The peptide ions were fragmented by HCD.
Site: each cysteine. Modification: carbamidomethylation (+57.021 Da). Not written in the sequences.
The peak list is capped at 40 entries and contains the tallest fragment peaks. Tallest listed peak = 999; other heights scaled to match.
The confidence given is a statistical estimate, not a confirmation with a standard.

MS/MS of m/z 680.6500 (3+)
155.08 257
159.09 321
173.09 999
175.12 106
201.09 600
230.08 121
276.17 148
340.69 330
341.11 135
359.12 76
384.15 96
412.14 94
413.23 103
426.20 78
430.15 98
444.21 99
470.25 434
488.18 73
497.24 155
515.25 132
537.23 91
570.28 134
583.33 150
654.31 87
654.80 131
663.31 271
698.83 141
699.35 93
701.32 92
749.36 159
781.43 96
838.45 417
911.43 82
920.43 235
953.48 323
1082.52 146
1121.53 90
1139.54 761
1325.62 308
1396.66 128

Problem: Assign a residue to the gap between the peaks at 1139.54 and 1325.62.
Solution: A difference of 186.08 is observed; it matches tryptophan (W), residue mass 186.08.

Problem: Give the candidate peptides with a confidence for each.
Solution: AEGGDLTAWGEDGTPLGHTR, 0.99

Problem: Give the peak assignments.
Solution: 159.09 Imm-W; 173.09 a2; 175.12 y1; 201.09 b2; 230.08 int(GGD); 276.17 y2; 340.69 y6^2+; 359.12 int(EGGD); 412.14 b5-18; 413.23 y3; 430.15 b5; 470.25 y4; 488.18 int(WGED); 570.28 y11^2+; 583.33 y5; 654.31 y12-18^2+; 654.80 y12-17^2+; 663.31 y12^2+; 698.83 y13^2+; 749.36 y14^2+; 781.43 y7; 838.45 y8; 911.43 y18-18^2+; 920.43 y18^2+; 953.48 y9; 1082.52 y10; 1121.53 y11-18; 1139.54 y11; 1325.62 y12; 1396.66 y13

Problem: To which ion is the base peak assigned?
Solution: m/z 173.09 is labelled a2, which refers to the first 2 residues (AE), charge 1+, minus CO.

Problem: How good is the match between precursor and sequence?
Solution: Calculated m/z 680.6521 implies an error of -3.1 ppm.